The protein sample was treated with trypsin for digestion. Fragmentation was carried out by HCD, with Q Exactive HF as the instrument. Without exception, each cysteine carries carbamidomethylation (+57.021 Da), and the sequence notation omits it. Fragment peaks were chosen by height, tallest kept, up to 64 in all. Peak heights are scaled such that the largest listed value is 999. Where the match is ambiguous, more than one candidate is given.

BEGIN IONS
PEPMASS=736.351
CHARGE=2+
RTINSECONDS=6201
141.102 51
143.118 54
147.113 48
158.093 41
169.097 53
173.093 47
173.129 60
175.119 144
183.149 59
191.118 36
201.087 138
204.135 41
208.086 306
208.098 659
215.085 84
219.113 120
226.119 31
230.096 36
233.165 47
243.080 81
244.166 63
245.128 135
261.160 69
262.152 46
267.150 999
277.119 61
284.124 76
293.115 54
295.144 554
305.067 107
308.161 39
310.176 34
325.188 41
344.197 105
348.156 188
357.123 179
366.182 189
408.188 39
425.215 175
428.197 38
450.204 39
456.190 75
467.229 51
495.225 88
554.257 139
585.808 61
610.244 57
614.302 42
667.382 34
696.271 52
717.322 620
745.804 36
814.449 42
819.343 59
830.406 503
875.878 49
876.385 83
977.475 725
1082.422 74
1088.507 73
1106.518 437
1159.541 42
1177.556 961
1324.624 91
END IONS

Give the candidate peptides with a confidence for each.
1. FFAEFIYEYSR | secure

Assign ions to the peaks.
267.150 a2 | 1177.556 y9 | 977.475 y7 | 717.322 y5 | 295.144 b2 | 830.406 y6 | 1106.518 y8 | 366.182 b3 | 348.156 internal-FAE | 425.215 y3 | 175.119 y1 | 554.257 y4 | 201.087 internal-AE | 245.128 y2-17 | 219.113 internal-FA | 1324.624 y10 | 495.225 b4 | 1088.507 y8-18 | 261.160 internal-FI | 277.119 internal-EF | 293.115 internal-YE | 467.229 a4 | 173.093 internal-AE-28 | 233.165 internal-FI-28 | 262.152 y2 | 1159.541 y9-18 | 158.093 y1-17 | 408.188 y3-17 | 191.118 internal-FA-28

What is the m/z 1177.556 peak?
m/z 1177.556 is labelled y9, which refers to the last 9 residues (AEFIYEYSR), charge 1+.

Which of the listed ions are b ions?
b2, b3 and b4.